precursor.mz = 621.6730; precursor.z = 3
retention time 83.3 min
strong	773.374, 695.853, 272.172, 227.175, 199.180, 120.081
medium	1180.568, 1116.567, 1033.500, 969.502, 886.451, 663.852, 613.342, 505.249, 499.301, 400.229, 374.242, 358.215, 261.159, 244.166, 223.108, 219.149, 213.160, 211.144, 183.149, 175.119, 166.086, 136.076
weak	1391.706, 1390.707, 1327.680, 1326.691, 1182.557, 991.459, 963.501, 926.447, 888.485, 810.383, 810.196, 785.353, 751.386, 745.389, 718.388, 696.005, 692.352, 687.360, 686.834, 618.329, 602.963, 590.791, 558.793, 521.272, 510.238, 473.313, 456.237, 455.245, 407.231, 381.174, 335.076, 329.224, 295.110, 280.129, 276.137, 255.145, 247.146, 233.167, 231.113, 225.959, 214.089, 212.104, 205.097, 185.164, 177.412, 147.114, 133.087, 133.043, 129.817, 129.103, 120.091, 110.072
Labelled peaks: 120.08: Imm-F, 199.18: a(2), 695.85: y(11) 2+, 227.18: b(2), 272.17: y(2), 773.37: y(6), 886.45: y(7), 374.24: b(3), 613.34: y(5), 183.15: int PL-CO, 663.85: y(11)-CH4SO 2+, 400.23: y(3), 219.15: int FV-CO, 211.14: int PL, 1180.57: y(9), 175.12: y(1), 505.25: int PLFM[Oxidation], 1116.57: y(9)-CH4SO, 499.30: y(4), 1033.50: y(8), 358.22: int PLF, 261.16: int LF, 247.15: int FV, 745.39: y(12) 2+, 1391.71: y(11) iso1, 618.33: int PLFM[Oxidation]L, 133.04: Imm-C(cam), 1390.71: y(11), 295.11: int FM[Oxidation], 590.79: y(9) 2+, 255.15: y(2)-NH3, 473.31: b(4), 233.17: int LF-CO
Top candidate: LLFVPLFM[Oxidation]LC[Carbamidomethyl]NVQPR - very strong
Modified residues: oxidation on M8 and carbamidomethylation on C10
Bonds covered: 12 of 14
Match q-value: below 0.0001
Observed mass: 1861.997 Da
Residues whose order the peaks leave open: P5-L6

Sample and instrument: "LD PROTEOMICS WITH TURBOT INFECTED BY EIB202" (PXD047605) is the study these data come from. This one is from Scophthalmus maximus. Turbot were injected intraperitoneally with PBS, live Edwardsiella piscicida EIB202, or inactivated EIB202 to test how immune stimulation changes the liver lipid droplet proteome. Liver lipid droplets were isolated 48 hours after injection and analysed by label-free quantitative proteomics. Sample conditions: material: liver lipid droplets; time: 48 hours post-injection; treatment: PBS injection (control). Digestion enzyme: trypsin. Peptides were fragmented with HCD and the spectra were recorded on Q Exactive HF.